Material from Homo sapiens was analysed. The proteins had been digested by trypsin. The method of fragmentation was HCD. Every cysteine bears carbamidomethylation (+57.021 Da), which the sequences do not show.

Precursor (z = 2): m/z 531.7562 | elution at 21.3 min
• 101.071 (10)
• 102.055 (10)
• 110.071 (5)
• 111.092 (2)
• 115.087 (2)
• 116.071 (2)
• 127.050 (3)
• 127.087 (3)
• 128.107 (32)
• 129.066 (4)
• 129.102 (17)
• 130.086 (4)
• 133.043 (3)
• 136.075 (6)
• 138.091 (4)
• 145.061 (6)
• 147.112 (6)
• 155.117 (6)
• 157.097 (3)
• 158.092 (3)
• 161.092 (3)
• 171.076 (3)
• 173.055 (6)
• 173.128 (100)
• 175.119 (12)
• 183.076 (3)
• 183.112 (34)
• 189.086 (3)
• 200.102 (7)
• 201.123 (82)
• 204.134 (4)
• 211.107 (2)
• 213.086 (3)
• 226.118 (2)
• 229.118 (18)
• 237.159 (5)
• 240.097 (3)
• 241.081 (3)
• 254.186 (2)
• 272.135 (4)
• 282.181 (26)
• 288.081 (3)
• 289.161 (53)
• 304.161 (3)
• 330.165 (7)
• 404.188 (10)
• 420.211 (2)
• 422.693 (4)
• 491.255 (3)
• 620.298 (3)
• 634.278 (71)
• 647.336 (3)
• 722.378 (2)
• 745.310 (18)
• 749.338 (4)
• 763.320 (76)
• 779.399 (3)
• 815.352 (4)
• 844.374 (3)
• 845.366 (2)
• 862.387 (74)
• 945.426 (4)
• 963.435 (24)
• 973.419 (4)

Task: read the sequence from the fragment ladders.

The uncharged mass of the precursor at m/z 531.7562 (2+) is 1061.498 Da.

With water plus a proton (19.018) as the starting point, the y ladder from the C-terminus reads:
y1 175.119: +156.101 = R
y2 289.161: +114.042 = N
y3 404.188: +115.027 = D
y5 634.278: +230.090 = possibly E + T, or M + V
y6 763.320: +129.042 = E
y7 862.387: +99.067 = V
y8 963.435: +101.048 = T
MH+ - last y ion: 99.07 = V

That gives VTVE[gap 230.090]DNR; these steps do not settle the rest.

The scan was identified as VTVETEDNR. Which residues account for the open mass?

230.090: TE, 230.090 by calculation
Peptide mass: 1061.499 Da (calculated).

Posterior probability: 0.99
Interpreted peaks: 102.055 (imm E), 158.092 (y1-NH3), 173.128 (a2), 175.119 (y1), 183.112 (b2-H2O), 201.123 (b2), 211.107 (internal VE-H2O), 229.118 (internal VE), 272.135 (y2-NH3), 282.181 (b3-H2O), 289.161 (y2), 330.165 (internal TVE), 404.188 (y3), 422.693 (y7-H2O++), 634.278 (y5), 745.310 (y6-H2O), 763.320 (y6), 844.374 (y7-H2O), 845.366 (y7-NH3), 862.387 (y7), 945.426 (y8-H2O), 963.435 (y8)